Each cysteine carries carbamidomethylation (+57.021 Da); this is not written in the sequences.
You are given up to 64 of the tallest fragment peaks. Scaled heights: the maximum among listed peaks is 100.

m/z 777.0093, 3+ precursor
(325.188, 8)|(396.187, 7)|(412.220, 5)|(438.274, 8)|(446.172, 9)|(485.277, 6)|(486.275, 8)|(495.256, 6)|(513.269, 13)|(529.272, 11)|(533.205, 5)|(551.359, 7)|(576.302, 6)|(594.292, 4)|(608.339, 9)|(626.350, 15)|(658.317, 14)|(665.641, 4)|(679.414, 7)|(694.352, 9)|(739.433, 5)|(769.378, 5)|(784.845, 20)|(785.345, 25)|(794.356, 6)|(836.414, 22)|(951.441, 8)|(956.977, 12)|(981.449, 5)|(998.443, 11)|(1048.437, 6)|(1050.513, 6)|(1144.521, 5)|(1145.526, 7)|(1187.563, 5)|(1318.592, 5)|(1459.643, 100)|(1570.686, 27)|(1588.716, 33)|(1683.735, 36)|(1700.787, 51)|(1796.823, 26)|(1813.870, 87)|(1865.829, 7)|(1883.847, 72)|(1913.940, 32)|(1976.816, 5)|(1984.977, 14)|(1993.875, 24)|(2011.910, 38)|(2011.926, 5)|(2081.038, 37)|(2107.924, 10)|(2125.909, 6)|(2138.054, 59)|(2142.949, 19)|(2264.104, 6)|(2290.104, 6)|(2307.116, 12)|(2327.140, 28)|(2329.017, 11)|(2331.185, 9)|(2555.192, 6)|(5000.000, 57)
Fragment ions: y16 (1883.847) | y17 (2011.910) | y14 (1683.735) | y15 (1796.823) | y13 2+ 13C (785.345) | y17-H2O (1993.875) | y7 (836.414) | y13 2+ (784.845) | y18 (2142.949) | precursor (2329.017) | b4 (446.172) | y8 (951.441) | y16-H2O (1865.829) | y9 (1050.513) | y5 (576.302) | y18-NH3 (2125.909) | y11 (1318.592) | b5 (533.205) | y10 (1187.563) | y10 2+ (594.292)
Candidate peptides:
  ADMQSIDSYMHVDPYSNDIK, firm
Modifications: none; Formula: C99H149N25O36S2; Monoisotopic mass: 2328.0038 Da; Error: +1.0 ppm; Share of listed intensity explained: 31%; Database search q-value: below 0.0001
Probably co-isolated: TSGPAVLIQPSMYWHEGPEAR [z=3] - b6 (513.269) | y5 (529.272) | b7 (626.350) | y6 (658.317) | b8 (739.433) | y8 (981.449) | y9 (1144.521) | y12 (1459.643) | y14 (1700.787) | y15 (1813.870) | y18 (2081.038) | y19 (2138.054)

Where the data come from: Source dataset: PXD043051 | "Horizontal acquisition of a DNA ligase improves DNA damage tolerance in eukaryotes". The sample was prepared from Adineta vaga. The enzyme used for digestion was trypsin. Which instrument? timsTOF Pro.